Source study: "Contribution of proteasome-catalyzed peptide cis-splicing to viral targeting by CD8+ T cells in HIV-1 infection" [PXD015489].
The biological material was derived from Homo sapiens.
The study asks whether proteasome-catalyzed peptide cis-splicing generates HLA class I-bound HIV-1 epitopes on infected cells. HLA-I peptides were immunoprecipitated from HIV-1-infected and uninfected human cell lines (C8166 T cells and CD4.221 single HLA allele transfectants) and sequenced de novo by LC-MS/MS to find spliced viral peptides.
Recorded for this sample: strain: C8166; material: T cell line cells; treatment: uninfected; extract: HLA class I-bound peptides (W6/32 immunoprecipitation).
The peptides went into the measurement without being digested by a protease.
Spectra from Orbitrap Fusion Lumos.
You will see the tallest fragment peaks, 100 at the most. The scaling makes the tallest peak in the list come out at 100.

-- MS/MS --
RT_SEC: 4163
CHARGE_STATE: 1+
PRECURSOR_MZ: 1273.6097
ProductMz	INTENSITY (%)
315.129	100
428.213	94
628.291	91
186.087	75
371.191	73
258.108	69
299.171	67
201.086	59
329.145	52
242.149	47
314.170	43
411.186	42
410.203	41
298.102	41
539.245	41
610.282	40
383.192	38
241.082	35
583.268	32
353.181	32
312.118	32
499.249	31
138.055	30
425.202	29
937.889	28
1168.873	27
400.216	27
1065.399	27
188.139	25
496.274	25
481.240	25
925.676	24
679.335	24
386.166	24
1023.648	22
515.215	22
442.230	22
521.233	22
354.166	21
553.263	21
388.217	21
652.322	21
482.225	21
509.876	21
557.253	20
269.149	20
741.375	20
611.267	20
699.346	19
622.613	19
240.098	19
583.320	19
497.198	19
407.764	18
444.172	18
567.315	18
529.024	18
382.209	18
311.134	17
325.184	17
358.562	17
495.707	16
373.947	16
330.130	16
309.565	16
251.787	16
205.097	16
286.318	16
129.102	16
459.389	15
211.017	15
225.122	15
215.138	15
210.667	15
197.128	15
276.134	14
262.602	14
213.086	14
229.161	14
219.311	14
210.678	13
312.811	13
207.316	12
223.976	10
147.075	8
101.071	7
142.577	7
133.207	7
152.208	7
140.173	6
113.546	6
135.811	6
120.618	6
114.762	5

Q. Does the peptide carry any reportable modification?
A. No.

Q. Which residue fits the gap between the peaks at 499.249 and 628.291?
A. For a gap of 129.042, the match is glutamate (E), with residue mass 129.043.

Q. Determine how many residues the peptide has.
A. Residue count: 11.

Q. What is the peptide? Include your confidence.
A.
#1 AEIGQEIQEAW (confidence 0.99)

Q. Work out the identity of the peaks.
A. y(1) 205.097 | y(2) 276.134 | b(2) 201.086 | b(3) 314.170 | b(4) 371.191 | b(5) 499.249 | b(6) 628.291 | b(7) 741.375 | b(5)-H2O 481.240 | b(5)-NH3 482.225 | b(6)-H2O 610.282 | b(6)-NH3 611.267 | imm Q 101.071